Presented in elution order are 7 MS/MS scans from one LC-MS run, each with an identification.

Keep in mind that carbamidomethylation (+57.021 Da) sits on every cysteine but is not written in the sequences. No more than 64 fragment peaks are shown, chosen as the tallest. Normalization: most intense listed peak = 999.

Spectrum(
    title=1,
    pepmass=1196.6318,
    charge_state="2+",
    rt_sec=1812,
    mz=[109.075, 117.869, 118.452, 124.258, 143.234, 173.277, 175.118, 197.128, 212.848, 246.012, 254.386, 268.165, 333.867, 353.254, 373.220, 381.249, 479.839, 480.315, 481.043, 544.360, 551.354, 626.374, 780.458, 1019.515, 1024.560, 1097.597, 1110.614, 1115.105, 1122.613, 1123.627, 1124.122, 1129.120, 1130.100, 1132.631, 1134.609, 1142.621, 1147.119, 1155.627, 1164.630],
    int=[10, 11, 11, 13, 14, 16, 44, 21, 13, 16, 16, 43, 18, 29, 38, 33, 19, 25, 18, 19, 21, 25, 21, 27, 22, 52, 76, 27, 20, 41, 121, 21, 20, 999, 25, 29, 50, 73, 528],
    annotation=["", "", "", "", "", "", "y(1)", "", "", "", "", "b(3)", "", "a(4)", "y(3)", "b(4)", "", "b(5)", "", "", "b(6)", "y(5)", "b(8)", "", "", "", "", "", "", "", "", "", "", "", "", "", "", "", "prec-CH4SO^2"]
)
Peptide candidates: {"APVIVATQM[Oxidation]LHTM[Oxidation]INNPRPTR": 0.90}
Modifications: oxidation on M9 and oxidation on M13; Calculated monoisotopic mass: 2391.2515 Da; Stretches of unproven order: A1-V3, T7-Q8, M9-N16, P17-R18, P19-T20

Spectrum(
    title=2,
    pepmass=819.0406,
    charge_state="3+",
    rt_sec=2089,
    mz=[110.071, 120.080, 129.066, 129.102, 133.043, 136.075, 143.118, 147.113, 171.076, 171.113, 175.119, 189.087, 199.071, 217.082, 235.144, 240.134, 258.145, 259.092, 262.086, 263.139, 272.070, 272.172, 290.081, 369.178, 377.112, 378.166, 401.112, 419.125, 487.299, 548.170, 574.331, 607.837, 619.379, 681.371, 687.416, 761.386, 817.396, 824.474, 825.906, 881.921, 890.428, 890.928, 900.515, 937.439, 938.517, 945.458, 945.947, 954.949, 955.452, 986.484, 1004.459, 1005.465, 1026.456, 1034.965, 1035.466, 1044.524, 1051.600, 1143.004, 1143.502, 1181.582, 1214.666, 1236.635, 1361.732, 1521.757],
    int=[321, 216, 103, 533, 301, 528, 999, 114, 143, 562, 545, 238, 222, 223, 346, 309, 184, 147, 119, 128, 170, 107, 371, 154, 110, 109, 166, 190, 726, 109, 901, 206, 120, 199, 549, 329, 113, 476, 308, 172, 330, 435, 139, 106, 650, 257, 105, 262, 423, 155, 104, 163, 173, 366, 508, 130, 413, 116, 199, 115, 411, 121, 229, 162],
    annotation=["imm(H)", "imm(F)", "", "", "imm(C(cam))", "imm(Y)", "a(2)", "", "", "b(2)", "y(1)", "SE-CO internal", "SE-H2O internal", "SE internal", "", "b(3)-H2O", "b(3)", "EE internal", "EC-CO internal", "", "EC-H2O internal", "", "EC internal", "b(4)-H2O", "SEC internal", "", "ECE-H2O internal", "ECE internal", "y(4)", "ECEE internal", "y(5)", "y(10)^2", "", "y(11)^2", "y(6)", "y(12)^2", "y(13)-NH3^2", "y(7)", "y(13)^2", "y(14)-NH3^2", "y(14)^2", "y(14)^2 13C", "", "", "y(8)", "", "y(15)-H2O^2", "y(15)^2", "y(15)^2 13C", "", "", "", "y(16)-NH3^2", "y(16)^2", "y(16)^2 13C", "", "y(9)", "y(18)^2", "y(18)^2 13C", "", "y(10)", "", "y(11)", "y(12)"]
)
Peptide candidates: {"GLSECEEECFYLNHLSPSKR": 0.99}
Modifications: only the fixed ones; Calculated monoisotopic mass: 2454.0944 Da; Stretches of unproven order: G1-L2, P17-K19

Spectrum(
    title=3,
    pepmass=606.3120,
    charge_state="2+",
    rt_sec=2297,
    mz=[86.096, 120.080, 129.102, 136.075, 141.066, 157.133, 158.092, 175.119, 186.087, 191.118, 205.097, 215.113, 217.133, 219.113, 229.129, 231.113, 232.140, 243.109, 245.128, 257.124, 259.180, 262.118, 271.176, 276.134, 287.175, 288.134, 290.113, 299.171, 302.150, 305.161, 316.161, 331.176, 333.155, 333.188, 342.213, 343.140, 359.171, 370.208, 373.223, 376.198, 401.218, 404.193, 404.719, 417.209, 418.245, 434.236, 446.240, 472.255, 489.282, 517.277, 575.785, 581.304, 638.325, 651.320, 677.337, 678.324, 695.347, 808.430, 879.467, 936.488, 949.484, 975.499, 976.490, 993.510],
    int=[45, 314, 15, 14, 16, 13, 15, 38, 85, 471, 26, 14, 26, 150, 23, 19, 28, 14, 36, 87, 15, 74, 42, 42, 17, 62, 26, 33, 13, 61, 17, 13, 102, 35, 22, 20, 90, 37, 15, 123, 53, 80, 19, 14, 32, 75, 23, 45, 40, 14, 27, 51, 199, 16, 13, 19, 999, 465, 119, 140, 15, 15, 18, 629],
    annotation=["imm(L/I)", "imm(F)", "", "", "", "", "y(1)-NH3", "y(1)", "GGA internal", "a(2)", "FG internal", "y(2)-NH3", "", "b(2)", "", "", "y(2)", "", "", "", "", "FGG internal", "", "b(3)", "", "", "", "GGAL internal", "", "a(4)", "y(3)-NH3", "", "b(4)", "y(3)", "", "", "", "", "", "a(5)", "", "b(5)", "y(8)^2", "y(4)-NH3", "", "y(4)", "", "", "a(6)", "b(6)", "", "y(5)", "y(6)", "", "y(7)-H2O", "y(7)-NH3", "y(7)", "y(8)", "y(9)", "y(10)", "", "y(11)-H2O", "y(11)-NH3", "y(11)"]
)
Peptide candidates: {"AFGGALGGFTTGR": 0.99}
Modifications: none; Calculated monoisotopic mass: 1210.6095 Da; Stretches of unproven order: A1-F2

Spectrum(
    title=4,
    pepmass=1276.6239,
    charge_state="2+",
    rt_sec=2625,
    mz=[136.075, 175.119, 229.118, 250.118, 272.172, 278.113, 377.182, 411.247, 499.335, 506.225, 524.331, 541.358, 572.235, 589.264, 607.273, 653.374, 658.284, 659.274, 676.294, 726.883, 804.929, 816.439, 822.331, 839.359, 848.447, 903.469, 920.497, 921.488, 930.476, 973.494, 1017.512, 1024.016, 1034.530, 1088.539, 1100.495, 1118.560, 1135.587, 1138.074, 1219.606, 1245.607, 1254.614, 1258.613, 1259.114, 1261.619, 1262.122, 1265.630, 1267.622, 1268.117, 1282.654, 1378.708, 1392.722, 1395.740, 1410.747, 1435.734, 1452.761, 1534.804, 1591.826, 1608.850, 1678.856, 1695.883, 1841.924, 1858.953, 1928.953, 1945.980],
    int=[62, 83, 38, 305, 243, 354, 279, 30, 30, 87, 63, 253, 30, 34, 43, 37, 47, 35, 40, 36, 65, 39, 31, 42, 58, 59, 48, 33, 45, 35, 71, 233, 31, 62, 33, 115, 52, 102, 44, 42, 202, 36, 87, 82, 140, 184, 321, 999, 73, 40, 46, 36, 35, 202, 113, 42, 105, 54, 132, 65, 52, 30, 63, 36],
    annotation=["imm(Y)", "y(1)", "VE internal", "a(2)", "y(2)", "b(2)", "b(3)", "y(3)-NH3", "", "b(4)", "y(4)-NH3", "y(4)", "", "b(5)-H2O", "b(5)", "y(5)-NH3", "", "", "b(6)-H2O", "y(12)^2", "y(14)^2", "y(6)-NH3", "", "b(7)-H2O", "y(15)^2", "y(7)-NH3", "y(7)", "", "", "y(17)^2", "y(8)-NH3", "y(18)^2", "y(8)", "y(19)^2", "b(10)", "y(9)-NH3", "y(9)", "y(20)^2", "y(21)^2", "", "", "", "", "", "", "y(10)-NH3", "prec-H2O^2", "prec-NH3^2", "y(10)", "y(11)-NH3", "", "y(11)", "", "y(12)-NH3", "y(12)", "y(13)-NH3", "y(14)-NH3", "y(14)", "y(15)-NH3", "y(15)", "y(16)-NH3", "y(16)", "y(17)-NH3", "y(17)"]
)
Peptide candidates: {"NYVETSYSGVGIFTNSYELRPR": 0.99}
Modifications: none; Calculated monoisotopic mass: 2551.2343 Da; Stretches of unproven order: G9-V10, S16-E18, L19-R20

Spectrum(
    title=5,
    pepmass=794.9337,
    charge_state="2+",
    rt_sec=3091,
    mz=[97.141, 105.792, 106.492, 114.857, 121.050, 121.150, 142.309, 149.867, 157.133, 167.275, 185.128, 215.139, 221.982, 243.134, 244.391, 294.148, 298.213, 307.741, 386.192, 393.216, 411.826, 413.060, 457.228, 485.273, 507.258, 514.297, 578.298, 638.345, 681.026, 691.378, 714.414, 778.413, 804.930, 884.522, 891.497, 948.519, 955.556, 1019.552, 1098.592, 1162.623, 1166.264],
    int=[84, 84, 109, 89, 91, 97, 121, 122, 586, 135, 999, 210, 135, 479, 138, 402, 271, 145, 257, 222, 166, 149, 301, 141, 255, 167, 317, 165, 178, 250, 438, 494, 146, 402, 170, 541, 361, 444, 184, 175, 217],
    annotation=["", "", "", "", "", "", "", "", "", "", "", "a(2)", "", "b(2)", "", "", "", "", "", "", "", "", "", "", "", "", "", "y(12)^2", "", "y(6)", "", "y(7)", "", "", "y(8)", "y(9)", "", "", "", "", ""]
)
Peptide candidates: {"EIADIVGISQSTLSR": 0.90}
Modifications: none; Calculated monoisotopic mass: 1587.8468 Da; Stretches of unproven order: E1-I2, D4-V6, Q10-R15

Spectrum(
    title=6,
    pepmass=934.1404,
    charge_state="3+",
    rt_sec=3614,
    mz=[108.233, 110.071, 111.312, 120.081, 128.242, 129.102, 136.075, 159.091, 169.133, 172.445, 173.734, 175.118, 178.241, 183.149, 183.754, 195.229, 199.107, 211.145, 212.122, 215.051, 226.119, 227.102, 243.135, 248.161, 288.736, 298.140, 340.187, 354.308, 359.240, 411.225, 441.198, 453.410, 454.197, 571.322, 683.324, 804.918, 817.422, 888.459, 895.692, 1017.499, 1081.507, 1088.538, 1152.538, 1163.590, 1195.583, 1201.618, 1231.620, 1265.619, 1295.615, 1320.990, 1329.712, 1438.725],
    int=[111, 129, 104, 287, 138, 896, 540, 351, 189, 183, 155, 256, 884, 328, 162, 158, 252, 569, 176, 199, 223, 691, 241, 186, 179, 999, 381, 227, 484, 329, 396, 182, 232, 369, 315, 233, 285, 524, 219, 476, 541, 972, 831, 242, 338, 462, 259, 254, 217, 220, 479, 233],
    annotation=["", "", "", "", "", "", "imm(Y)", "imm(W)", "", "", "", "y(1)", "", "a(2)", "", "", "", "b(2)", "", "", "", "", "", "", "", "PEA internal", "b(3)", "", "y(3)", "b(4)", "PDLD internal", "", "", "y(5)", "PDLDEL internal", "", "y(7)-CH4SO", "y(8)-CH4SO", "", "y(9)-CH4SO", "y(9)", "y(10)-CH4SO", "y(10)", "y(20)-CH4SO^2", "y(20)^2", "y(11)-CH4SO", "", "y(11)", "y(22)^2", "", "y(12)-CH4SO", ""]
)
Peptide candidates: {"LPEAPDLDELWQKIAEAYM[Oxidation]PDAIR": 0.90}
Modifications: oxidation on M19; Calculated monoisotopic mass: 2799.3789 Da; Stretches of unproven order: L1-P2, P5-K13, E16-M19, P20-D21, A22-I23

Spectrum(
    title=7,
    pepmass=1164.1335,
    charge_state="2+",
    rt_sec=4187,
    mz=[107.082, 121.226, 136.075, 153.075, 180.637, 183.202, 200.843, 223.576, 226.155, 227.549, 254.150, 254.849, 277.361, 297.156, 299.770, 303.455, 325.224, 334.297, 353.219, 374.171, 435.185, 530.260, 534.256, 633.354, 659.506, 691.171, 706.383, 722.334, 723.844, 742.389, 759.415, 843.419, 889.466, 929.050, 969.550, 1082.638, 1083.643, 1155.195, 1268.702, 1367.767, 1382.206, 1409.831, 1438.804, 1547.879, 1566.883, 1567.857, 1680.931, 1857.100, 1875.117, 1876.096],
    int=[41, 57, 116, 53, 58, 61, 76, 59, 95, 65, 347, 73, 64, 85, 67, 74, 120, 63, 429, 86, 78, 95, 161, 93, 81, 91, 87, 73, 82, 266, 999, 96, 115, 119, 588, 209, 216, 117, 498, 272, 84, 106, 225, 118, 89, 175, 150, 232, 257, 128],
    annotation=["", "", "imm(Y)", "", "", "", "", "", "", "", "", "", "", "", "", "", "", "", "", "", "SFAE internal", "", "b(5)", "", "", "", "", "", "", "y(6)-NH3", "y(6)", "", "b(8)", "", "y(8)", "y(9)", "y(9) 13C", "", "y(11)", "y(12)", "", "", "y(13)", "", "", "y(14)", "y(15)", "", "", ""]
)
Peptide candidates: {"VSFAEILEAVGELPIPPYLNR": 0.90}
Modifications: none; Calculated monoisotopic mass: 2326.2573 Da; Stretches of unproven order: V1-E5, G11-E12, P14-I15, P16-R21

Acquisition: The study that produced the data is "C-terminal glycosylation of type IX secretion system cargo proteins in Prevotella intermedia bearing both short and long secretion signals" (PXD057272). organism=Prevotella intermedia ATCC 25611 = DSM 20706. Conditions of this sample: strain: ATCC 25611; medium: brain-heart infusion and tryptic soy broth with hemin, vitamin K and cysteine; time: 24 h growth. Protease for the digest: trypsin. MS used: Orbitrap Fusion Lumos.